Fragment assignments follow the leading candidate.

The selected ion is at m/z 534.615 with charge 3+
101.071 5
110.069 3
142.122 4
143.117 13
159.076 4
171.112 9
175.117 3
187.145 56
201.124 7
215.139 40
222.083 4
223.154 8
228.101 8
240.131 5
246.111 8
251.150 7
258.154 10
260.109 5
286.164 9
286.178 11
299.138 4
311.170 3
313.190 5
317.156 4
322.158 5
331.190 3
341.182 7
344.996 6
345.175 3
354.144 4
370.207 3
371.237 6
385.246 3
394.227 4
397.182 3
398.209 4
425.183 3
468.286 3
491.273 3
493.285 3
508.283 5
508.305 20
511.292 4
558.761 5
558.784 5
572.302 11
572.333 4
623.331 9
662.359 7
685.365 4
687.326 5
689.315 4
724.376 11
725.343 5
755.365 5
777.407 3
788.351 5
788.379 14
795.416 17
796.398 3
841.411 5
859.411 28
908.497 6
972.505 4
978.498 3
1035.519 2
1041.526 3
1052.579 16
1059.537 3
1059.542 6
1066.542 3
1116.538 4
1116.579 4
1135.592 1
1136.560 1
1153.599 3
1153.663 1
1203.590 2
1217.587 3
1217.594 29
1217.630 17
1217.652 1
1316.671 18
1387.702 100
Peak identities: 1387.70 (y13), 187.15 (a2), 215.14 (b2), 1217.59 (y11), 859.41 (y7), 508.31 (y4-CH4SO), 1316.67 (y12), 795.42 (y7-CH4SO), 788.38 (y6), 724.38 (y6-CH4SO), 572.30 (y4), 286.18 (b3), 623.33 (y5-CH4SO), 246.11 (int TGS), 228.10 (int TGS-H2O), 201.12 (int VT), 251.15 (int HL), 908.50 (y8-CH4SO), 558.78 (y10++), 687.33 (y5), 841.41 (y7-H2O), 322.16 (y2), 159.08 (int TG), 354.14 (int TDH), 972.51 (y8), 1116.54 (y10), 685.37 (y13-H2O++), 175.12 (y1), 385.25 (b4), 110.07 (H immonium), 1041.53 (y9-H2O), 1153.60 (y11-CH4SO), 425.18 (int ATDH), 468.29 (b5-H2O), 1059.54 (y9)
Proposed peptides:
1) TIAVTGSIATDHLM[Oxidation]R (99%)
Modifications: oxidation on M14; Molecular formula: C67H116N20O23S; Share of listed intensity explained: 66%; Backbone bonds with an ion: 12 of 14; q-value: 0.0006; Precursor neutral mass: 1600.823 Da; Order not shown by the fragments: T1-I2, H12-L13

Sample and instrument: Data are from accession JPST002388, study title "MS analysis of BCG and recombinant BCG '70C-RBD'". Digestion protease: trypsin. Spectrometer: TripleTOF 5600.